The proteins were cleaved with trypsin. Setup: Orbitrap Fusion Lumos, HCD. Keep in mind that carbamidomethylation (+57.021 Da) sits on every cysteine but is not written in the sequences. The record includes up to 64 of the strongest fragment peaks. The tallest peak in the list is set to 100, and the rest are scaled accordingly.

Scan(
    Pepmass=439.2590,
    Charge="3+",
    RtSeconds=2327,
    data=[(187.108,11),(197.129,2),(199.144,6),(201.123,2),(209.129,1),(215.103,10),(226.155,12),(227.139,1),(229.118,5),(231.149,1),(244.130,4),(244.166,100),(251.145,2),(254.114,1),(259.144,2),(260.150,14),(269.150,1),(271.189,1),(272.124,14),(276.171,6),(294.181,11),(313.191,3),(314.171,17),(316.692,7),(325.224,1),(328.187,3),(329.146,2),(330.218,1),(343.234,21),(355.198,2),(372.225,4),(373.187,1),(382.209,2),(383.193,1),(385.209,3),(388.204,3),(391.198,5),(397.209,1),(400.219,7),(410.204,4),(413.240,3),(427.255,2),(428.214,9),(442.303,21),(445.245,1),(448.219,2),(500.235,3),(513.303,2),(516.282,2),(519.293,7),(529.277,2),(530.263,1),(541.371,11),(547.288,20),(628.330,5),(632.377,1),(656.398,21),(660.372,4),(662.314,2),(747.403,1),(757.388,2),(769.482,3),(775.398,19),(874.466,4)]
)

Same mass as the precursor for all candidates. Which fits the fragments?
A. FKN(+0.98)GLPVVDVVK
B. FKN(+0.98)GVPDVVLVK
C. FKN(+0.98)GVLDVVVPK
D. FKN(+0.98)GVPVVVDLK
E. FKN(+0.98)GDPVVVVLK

C

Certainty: secure
Fragment annotation:
int DV-CO 187.108
int VP 197.129
int VV 199.144
int LD-CO 201.123
int DV 215.103
y2-H2O 226.155
y2-NH3 227.139
int LD 229.118
int KN(+0.98) 244.130
y2 244.166
b2-NH3 259.144
y5++ 271.189
int N(+0.98)GV 272.124
b2 276.171
int DVV 314.171
y3-H2O 325.224
int VLD 328.187
y3 343.234
b3-H2O 373.187
int N(+0.98)GVL 385.209
b7++ 388.204
b3 391.198
int KN(+0.98)GV 400.219
int DVVV 413.240
int VLDV 427.255
y4 442.303
b4 448.219
a5 519.293
b5-H2O 529.277
b5-NH3 530.263
y5 541.371
b5 547.288
a6 632.377
y6 656.398
b6 660.372
a7 747.403
b7-H2O 757.388
y7 769.482
b7 775.398
b8 874.466